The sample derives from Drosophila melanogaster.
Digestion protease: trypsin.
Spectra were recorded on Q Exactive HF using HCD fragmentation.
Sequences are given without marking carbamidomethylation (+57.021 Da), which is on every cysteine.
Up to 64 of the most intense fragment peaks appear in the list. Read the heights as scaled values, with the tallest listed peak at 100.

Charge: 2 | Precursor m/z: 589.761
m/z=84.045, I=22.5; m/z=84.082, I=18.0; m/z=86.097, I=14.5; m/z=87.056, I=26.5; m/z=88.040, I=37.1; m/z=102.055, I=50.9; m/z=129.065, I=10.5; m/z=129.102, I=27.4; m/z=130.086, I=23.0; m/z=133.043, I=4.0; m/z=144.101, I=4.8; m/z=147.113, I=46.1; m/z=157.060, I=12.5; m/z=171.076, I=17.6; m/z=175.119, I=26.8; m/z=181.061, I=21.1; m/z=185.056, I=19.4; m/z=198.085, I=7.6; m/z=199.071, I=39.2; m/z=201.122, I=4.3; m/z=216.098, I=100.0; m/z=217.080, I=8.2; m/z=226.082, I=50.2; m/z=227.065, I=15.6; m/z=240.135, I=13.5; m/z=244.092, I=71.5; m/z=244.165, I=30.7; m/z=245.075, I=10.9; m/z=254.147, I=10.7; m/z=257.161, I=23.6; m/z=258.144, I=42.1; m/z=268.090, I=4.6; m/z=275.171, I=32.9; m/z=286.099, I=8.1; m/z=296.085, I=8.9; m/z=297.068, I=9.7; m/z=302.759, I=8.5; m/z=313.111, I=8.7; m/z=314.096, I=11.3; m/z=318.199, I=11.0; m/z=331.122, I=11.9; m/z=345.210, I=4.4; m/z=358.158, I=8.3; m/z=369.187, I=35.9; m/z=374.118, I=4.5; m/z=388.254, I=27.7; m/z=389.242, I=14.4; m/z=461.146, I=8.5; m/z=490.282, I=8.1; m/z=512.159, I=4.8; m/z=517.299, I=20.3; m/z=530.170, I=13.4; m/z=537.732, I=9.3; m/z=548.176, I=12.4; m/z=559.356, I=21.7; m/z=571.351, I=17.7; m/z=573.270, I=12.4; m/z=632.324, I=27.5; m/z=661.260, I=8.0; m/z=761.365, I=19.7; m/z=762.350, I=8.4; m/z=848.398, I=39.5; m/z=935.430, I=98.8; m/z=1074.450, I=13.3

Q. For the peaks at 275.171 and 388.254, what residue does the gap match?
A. The distance between the peaks is 113.083, which fits the residue mass of leucine or isoleucine (L/I), 113.084.

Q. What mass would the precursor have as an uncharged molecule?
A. 1177.507 Da, obtained as 2 × (m/z − 1.00728).

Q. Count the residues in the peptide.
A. Number of residues: 10.

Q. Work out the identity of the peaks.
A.
* 147.113 = y(1)
* 275.171 = y(2)
* 388.254 = y(3)
* 517.299 = y(4)
* 632.324 = y(5)
* 761.365 = y(6)
* 848.398 = y(7)
* 935.430 = y(8)
* 244.092 = b(2)
* 331.122 = b(3)
* 129.102 = y(1)-H2O
* 130.086 = y(1)-NH3
* 257.161 = y(2)-H2O
* 258.144 = y(2)-NH3
* 226.082 = b(2)-H2O
* 227.065 = b(2)-NH3
* 313.111 = b(3)-H2O
* 314.096 = b(3)-NH3
* 530.170 = b(5)-NH3
* 87.056 = a(1)
* 216.098 = a(2)
* 199.071 = internal-ES-H2O
* 217.080 = internal-ES
* 245.075 = internal-ED
* 358.158 = internal-DEI
* 374.118 = internal-EDE
* 84.045 = immonium E-H2O
* 84.082 = immonium K-NH3
* 86.097 = immonium L/I
* 88.040 = immonium D
* 102.055 = immonium E

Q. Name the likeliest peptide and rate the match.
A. NESSEDEIQK
Posterior probability: 99%

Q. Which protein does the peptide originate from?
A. Complex III assembly factor LYRM7 (A2VES4), residues 47 to 56; it is shared, with other genes numbering 4.

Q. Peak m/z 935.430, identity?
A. Peak at m/z 935.430, assigned y(8): the last 8 residues (SSEDEIQK), charge 1+.

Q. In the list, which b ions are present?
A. b2 and b3.

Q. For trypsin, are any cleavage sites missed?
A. There are none.